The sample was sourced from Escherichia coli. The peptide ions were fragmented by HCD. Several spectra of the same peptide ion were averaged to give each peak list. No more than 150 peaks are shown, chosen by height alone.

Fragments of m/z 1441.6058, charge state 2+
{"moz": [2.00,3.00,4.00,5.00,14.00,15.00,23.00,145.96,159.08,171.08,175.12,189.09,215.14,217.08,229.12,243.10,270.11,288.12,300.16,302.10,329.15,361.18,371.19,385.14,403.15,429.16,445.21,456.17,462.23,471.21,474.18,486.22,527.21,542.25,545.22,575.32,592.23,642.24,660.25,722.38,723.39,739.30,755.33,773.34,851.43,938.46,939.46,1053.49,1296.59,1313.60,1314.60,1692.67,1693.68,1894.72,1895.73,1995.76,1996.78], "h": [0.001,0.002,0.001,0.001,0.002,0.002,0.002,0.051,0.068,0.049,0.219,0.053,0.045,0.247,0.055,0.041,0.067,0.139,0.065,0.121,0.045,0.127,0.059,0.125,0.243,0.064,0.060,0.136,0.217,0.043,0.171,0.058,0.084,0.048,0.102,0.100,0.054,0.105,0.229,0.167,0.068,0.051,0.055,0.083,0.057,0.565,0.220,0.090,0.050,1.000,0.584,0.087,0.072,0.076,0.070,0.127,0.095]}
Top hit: TDADAADLITSDC[Hex]DPYDSEFITGER
ID confidence: 0.99
Elemental formula: C119H180N28O53S; Calculated mass: 2881.1971 Da; Source protein: Isocitrate lyase (aceA, P0A9G6); Organism: Escherichia coli; Order not shown by the fragments: T1-D2, I9-D14, P15-Y16, G23-E24
Fragment ions: 159.08 [int TG], 175.12 [y1], 189.09 [a2], 215.14 [int IT], 217.08 [b2], 229.12 [int DL], 270.11 [b3-H2O], 288.12 [b3], 300.16 [int ADL], 302.10 [int DAD], 329.15 [int ADAA], 361.18 [y3], 371.19 [int AADL], 385.14 [b4-H2O], 403.15 [b4], 445.21 [y4-NH3], 456.17 [b5-H2O], 462.23 [y4], 474.18 [b5], 527.21 [b6-H2O], 545.22 [b6], 575.32 [y5], 592.23 [int PYDSE], 642.24 [b7-H2O], 660.25 [b7], 722.38 [y6], 723.39 [y6 isotope], 739.30 [int PYDSEF], 755.33 [b8-H2O], 773.34 [b8], 851.43 [y7], 938.46 [y8], 939.46 [y8 isotope], 1053.49 [y9], 1313.60 [y11], 1314.60 [y11 isotope]